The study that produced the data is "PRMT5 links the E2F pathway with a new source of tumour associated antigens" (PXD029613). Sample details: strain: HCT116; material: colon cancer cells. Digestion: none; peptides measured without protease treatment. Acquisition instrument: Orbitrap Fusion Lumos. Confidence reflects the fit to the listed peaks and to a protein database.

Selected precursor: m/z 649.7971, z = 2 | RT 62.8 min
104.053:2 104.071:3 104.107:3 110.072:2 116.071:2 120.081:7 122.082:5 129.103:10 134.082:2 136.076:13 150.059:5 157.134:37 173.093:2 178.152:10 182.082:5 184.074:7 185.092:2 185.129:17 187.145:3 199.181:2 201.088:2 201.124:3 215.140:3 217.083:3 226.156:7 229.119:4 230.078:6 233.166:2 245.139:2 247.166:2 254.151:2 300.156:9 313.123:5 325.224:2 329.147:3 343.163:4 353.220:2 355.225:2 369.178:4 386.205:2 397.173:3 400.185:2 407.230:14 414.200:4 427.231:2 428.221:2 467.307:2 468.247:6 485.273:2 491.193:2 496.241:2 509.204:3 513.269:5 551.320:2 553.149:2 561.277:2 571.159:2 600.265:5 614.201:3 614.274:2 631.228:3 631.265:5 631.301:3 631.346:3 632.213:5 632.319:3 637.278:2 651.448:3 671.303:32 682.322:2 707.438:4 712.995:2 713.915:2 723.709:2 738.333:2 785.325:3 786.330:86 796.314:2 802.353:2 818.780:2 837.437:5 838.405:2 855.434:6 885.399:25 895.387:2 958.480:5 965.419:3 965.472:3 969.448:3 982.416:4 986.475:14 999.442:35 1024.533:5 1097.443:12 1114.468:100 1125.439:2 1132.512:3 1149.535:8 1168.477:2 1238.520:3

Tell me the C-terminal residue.
The residue is methionine (M).

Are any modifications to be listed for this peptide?
No, nothing to report.

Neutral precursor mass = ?
M = (m/z − 1.00728) × 2 = 1297.580 Da.

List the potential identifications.
1. ALDNVDARMYM | 99%

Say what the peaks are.
150.059  y1
313.123  y2
600.265  y4
671.303  y5
786.330  y6
885.399  y7
999.442  y8
1114.468  y9
614.274  y10(2+)
185.129  b2
300.156  b3
414.200  b4
513.269  b5
855.434  b8
428.221  b8(2+)
986.475  b9
1149.535  b10
982.416  y8-17
1097.443  y9-17
397.173  b4-17
496.241  b5-17
838.405  b8-17
969.448  b9-17
1132.512  b10-17
157.134  a2
386.205  a4
485.273  a5
958.480  a9
201.124  internal LD-28
229.119  internal LD
230.078  internal DN
329.147  internal DNV
343.163  internal LDN
400.185  internal NVDA
104.053  immonium M
136.076  immonium Y

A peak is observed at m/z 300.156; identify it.
m/z 300.156 is identified as b3, representing the first 3 residues (ALD), charge 1+.

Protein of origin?
Ubiquitin-like modifier-activating enzyme 1 (UBA1, P22314), residues 574 to 584.

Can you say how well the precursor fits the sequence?
The theoretical value, m/z 649.7970, yields a relative error of +0.1 ppm.

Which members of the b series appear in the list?
b2, b3, b4, b5, b8, b9 and b10.